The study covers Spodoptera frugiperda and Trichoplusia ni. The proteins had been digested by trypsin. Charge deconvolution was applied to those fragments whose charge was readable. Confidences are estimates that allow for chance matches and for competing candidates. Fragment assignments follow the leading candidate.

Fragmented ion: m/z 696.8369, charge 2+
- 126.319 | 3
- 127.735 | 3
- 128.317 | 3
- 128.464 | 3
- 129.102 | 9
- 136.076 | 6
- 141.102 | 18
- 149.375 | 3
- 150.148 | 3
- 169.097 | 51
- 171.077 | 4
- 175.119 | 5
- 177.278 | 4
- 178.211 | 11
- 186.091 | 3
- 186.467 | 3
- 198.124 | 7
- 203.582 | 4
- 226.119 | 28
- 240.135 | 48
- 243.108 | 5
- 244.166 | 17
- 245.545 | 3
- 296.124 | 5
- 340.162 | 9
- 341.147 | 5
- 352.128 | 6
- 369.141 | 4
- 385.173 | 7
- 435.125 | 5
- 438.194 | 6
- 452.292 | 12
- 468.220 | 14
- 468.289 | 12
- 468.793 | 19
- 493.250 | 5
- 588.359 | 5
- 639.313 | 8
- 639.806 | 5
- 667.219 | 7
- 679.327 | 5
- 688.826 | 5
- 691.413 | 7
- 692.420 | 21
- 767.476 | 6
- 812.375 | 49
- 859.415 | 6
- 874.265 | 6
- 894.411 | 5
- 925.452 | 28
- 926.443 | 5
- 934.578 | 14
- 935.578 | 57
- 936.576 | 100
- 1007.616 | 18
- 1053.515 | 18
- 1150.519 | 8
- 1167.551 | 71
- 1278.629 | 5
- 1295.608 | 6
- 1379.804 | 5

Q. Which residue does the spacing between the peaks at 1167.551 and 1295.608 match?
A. They sit 128.057 apart, and that matches glutamine (Q) (residue mass 128.059).

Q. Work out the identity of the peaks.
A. [(175.119, "y1+ +R"), (493.250, "y4+ +NFG"), (812.375, "y7+ +DGF"), (925.452, "y8+ +I"), (1053.515, "y9+ +Q"), (1167.551, "y10+ +N"), (1295.608, "y11+ +Q"), (226.119, "b2+ +PQ"), (340.162, "b3+ +N"), (468.220, "b4+ +Q"), (1150.519, "y10-NH3+"), (639.313, "y11-H2O++"), (639.806, "y11-NH3++"), (198.124, "a2+")]

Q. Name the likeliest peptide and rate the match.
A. PQNQIDGFNFGR, near certain

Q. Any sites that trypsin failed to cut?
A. There are none.

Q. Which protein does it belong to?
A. UDP-glucose:glycoprotein glucosyltransferase (LOC118262403, A0A9R0CUB4, Spodoptera frugiperda), residues 280 to 291; number of other genes with the same peptide: 1.

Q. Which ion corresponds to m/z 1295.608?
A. Ion: y11+. m/z: 1295.608. Corresponds to the last 11 residues (QNQIDGFNFGR), charge 1+.